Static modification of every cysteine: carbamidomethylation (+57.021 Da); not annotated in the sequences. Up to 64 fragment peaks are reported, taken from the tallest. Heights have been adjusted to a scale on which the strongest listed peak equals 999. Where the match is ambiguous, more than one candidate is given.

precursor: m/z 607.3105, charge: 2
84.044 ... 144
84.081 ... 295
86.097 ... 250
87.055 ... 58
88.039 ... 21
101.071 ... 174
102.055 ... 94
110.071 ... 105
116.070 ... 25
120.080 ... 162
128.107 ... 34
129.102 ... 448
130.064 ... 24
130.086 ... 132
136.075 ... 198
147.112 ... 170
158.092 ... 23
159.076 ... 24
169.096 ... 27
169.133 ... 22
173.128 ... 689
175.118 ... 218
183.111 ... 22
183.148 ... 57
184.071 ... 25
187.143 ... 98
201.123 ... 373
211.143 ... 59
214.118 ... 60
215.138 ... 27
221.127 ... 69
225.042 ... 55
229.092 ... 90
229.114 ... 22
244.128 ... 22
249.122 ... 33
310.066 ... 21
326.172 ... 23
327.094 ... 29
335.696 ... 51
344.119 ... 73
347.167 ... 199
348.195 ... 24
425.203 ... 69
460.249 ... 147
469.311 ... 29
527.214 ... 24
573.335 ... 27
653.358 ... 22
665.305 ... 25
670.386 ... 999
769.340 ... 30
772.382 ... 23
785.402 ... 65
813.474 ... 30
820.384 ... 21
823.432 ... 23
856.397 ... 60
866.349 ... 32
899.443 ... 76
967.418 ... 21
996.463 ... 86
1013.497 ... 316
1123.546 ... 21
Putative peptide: TVNNDPIIGDR - very high, 99%
Chemical formula: C50H84N16O19
Monoisotopic mass: 1212.6099 Da
Precursor mass error: -2.8 ppm
Cleavages seen: 6 of 10
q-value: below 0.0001
Protein's organism: Mytilus edulis
Matched peaks: 175.118 y1; 347.167 y3; 460.249 y4; 573.335 y5; 670.386 y6; 335.696 y6^2; 1013.497 y9; 201.123 b2; 158.092 y1-NH3; 653.358 y6-NH3; 996.463 y9-NH3; 183.111 b2-H2O; 173.128 a2; 183.148 internal PI-CO; 211.143 internal PI; 214.118 internal VN; 229.092 internal NN; 326.172 internal DPI; 344.119 internal NND; 86.097 immonium L/I; 87.055 immonium N; 88.039 immonium D

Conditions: This one is from Mytilus edulis. Conditions of this sample: material: digestive gland mitochondria; extract: phosphoprotein enrichment; treatment: normoxic control. The peptides result from digestion with trypsin. Measured on Q Exactive.